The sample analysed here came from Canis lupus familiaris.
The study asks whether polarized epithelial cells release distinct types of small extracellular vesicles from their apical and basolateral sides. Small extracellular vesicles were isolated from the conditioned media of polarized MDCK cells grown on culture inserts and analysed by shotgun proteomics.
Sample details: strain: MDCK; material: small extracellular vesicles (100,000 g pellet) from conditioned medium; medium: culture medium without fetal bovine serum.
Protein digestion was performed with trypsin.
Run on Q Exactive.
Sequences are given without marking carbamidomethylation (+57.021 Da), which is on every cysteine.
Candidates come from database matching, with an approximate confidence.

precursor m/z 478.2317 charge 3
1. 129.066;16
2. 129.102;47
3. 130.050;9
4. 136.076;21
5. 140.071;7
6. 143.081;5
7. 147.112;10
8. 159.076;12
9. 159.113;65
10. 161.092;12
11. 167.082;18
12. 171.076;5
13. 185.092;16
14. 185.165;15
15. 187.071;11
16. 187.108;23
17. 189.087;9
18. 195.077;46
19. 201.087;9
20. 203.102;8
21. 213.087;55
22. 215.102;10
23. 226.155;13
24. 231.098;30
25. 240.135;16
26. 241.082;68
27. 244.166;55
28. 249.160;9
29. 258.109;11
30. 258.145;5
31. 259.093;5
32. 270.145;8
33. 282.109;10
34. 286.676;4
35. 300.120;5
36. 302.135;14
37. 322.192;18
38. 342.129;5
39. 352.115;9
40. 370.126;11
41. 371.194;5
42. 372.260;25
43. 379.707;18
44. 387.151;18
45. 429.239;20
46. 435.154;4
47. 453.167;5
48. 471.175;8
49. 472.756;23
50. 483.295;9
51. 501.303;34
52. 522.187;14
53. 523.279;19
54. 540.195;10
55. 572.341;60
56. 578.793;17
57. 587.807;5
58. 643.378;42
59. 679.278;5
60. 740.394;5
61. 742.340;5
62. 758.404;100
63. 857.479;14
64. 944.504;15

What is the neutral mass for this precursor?
In daltons, 1431.673, from (m/z − 1.00728) × 3.

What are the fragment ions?
y1-H2O 129.10; int(AA) 143.08; y1 147.11; int(DA-CO) 159.08; int(SV-CO) 159.11; int(TS-CO) 161.09; int(TS-H2O) 171.08; int(DA) 187.07; int(SV) 187.11; int(TS) 189.09; int(AE) 201.09; int(VD) 215.10; y2-H2O 226.16; a2 231.10; int(EK-H2O) 240.14; b2-H2O 241.08; y2 244.17; int(DAA) 258.11; int(EK) 258.15; b2 259.09; y5²⁺ 286.68; int(SVD) 302.14; y6²⁺ 322.19; b3-H2O 370.13; y7-NH3²⁺ 371.19; y3 372.26; y7²⁺ 379.71; int(DAAE) 387.15; y8²⁺ 429.24; b4-H2O 471.18; y9²⁺ 472.76; y4-H2O 483.30; y4 501.30; y10²⁺ 523.28; y5 572.34; y11-H2O²⁺ 578.79; y11²⁺ 587.81; y6 643.38; y7-H2O 740.39; y7 758.40; y8 857.48; y9 944.50

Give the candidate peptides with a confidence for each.
- EEETSVDAAEKPK (99%)

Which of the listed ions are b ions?
b2.